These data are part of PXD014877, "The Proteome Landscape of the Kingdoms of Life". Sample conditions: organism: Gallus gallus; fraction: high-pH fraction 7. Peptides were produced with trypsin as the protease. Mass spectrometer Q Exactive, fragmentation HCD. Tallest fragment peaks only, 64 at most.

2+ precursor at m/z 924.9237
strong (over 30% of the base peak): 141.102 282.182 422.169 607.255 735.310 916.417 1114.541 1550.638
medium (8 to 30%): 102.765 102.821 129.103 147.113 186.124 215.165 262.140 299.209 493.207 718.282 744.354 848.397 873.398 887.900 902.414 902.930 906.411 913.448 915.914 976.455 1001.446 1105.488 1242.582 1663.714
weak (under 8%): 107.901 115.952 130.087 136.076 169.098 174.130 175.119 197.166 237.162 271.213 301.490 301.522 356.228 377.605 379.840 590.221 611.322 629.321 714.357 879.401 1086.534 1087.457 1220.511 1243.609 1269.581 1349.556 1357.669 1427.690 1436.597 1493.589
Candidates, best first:
1. K[+57.0215]LGGSEDEQIQNAC[+57.0215]DK	0.45
2. [+57.0215]-KLGGSEDEQIQNAC[+57.0215]DK	0.45
Positional isomers that this scan does not fully resolve.
Measured neutral mass: 1847.833 Da
What each peak is (top candidate): [(1550.638, "y14"), (607.255, "y5"), (282.182, "b2-NH3"), (916.417, "precursor-NH3++"), (422.169, "y3"), (735.310, "y6"), (1114.541, "b10"), (1001.446, "b9"), (915.914, "precursor-H2O++"), (1242.582, "b11"), (493.207, "y4"), (744.354, "b7"), (262.140, "y2"), (1105.488, "y9"), (1663.714, "y15"), (147.113, "y1"), (848.397, "y7"), (976.455, "y8"), (873.398, "b8"), (299.209, "b2"), (718.282, "y6-NH3"), (129.103, "y1-H2O"), (1493.589, "y13"), (271.213, "a2"), (130.087, "y1-NH3"), (1220.511, "y10"), (1349.556, "y11"), (1427.690, "b13"), (1436.597, "y12"), (356.228, "b3"), (590.221, "y5-NH3"), (611.322, "b6-H2O"), (629.321, "b6")]